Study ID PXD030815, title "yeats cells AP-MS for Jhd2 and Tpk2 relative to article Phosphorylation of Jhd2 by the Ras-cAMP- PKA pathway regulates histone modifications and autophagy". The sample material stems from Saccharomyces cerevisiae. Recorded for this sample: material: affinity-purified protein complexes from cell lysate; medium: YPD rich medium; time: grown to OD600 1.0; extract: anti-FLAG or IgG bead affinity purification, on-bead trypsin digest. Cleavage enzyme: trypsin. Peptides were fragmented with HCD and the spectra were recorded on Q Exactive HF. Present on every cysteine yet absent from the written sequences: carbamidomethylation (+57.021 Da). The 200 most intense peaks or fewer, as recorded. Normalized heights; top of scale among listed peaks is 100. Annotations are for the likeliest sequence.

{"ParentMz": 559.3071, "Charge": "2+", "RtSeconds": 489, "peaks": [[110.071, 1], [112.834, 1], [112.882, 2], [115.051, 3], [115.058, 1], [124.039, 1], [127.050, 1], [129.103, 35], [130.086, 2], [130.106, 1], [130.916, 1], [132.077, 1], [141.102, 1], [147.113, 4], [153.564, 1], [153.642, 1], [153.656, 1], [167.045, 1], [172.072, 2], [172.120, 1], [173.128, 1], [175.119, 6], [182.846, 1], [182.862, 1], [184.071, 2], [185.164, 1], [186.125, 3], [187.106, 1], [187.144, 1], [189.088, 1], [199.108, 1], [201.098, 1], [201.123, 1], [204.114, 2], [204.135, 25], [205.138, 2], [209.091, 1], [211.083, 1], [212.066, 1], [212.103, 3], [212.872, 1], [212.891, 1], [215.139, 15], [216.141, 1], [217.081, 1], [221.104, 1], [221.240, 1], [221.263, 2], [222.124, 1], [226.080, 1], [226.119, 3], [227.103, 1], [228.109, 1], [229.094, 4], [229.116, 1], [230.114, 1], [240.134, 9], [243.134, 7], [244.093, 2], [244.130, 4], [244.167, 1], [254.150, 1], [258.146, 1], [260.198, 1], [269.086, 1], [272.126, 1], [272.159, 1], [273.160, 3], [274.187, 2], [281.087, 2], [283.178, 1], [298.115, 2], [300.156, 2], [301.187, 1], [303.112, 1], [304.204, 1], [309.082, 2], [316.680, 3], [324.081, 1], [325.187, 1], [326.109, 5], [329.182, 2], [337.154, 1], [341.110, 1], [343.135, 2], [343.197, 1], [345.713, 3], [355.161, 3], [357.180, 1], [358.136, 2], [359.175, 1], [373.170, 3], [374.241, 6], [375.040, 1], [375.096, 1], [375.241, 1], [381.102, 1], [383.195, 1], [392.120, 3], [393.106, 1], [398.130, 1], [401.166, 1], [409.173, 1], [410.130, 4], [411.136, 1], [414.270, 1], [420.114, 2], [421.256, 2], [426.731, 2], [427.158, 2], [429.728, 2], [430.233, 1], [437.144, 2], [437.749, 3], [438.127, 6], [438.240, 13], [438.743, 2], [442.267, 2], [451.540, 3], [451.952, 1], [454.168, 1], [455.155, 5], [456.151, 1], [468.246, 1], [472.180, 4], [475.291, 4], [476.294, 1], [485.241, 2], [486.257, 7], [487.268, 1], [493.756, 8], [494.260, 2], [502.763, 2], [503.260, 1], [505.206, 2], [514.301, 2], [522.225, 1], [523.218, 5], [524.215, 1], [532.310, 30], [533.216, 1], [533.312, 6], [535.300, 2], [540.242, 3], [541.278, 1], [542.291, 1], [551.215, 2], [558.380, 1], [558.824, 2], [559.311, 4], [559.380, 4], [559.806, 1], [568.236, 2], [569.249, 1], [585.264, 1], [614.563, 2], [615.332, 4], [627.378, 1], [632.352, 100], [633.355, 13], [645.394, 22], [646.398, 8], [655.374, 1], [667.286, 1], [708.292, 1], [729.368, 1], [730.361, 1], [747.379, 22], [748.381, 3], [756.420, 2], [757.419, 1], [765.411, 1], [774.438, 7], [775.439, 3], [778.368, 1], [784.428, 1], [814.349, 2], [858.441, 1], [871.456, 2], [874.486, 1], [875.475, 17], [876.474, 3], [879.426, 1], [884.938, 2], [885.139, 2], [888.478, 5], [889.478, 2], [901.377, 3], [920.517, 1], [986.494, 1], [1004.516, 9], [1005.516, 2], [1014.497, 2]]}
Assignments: 175.119 = y1, 212.103 = int PN, 215.139 = a2, 216.141 = a2 isotope, 240.134 = int EK-H2O, 243.134 = b2, 244.130 = int KD, 258.146 = int EK, 274.187 = y2, 316.680 = y5²⁺, 355.161 = int EKD-H2O, 373.170 = int EKD, 421.256 = y3, 429.728 = y7-NH3²⁺, 430.233 = y7-NH3²⁺ isotope, 438.240 = y7²⁺, 438.743 = y7²⁺ isotope, 468.246 = b4-H2O, 486.257 = b4, 493.756 = y8-H2O²⁺, 494.260 = y8-H2O²⁺ isotope, 502.763 = y8²⁺, 503.260 = y8²⁺ isotope, 535.300 = y4, 632.352 = y5, 633.355 = y5 isotope, 729.368 = y6-H2O, 747.379 = y6, 748.381 = y6 isotope, 858.441 = y7-NH3, 875.475 = y7, 876.474 = y7 isotope, 1004.516 = y8, 1005.516 = y8 isotope
Putative IDs:
1) IEKDPNFVR (prob. 90%)
Monoisotopic mass: 1116.5928 Da
Error: +6.2 ppm
Share of listed intensity explained: 42%
Cleavages seen: 8 of 8
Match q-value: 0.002
Protein match: Heat shock protein STI1 (STI1, P15705)
Species: Saccharomyces cerevisiae
Observed mass: 1116.600 Da
Stretches of unproven order: none